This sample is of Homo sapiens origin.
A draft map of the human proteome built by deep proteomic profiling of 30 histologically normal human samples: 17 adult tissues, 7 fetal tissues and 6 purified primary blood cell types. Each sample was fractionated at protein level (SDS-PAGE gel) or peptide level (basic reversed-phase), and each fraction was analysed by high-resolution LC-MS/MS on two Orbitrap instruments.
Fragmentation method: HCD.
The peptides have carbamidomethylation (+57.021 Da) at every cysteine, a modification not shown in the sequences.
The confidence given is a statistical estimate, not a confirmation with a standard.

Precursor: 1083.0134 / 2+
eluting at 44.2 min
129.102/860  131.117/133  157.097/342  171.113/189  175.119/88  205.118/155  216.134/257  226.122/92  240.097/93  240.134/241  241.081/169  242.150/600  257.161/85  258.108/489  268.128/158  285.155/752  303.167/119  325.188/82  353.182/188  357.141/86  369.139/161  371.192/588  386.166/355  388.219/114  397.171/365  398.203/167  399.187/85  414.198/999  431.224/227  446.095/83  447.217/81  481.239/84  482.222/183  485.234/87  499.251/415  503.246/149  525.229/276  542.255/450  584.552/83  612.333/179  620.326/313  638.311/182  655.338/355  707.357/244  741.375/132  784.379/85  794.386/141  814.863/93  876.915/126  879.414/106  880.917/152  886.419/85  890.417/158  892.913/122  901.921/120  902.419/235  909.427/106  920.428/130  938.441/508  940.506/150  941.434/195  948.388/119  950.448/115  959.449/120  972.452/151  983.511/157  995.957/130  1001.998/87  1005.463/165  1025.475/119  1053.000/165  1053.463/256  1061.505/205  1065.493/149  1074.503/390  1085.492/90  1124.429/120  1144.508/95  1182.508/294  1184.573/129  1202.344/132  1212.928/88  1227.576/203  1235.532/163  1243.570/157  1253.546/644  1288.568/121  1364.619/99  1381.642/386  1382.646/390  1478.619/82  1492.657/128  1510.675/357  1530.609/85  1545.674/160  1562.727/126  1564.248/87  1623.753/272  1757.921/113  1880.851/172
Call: [Carbamyl]-LQEQLEKAEDGSSSKEGTSV
P(correct): 0.99
Modifications: carbamylation on the N-terminus
Monoisotopic mass: 2164.0132 Da
Error: -0.4 ppm
Bonds covered: 15 of 19
Protein: Ribosome-binding protein 1 (RRBP1, Q9P2E9)
Protein's organism: Homo sapiens
Neutral mass: 2164.012 Da
Order not shown by the fragments: G11-S12, K15-E16, G17-T18, S19-V20
Interpreted peaks: 129.10 -> a1+, 157.10 -> b1+, 205.12 -> y2+, 216.13 -> int. SK, 240.10 -> int. QE-H2O, 242.15 -> int. QL, 257.16 -> a2+, 258.11 -> int. QE, 268.13 -> b2-NH3+, 285.16 -> b2+, 303.17 -> int. SSK, 353.18 -> int. EQL-H2O, 371.19 -> int. EQL, 386.17 -> int. QEQ, 397.17 -> b3-NH3+, 414.20 -> b3+, 499.25 -> int. QEQL, 525.23 -> b4-NH3+, 542.26 -> b4+, 620.33 -> y6+, 638.31 -> b5-NH3+, 655.34 -> b5+, 707.36 -> y7+, 784.38 -> b6+, 794.39 -> y8+, 892.91 -> b16-H2O++, 901.92 -> b16++, 902.42 -> b16++ 13C, 920.43 -> y10-H2O+, 938.44 -> y10+, 972.45 -> b18-NH3++, 983.51 -> b8+, 995.96 -> y19-H2O++, 1053.46 -> y11+, 1074.50 -> precursor-NH3++, 1182.51 -> y12+, 1227.58 -> b10+, 1235.53 -> y13-H2O+, 1253.55 -> y13+, 1364.62 -> y14-NH3+, 1381.64 -> y14+, 1382.65 -> y14+ 13C, 1492.66 -> y15-H2O+, 1510.68 -> y15+, 1623.75 -> y16+, 1880.85 -> y18+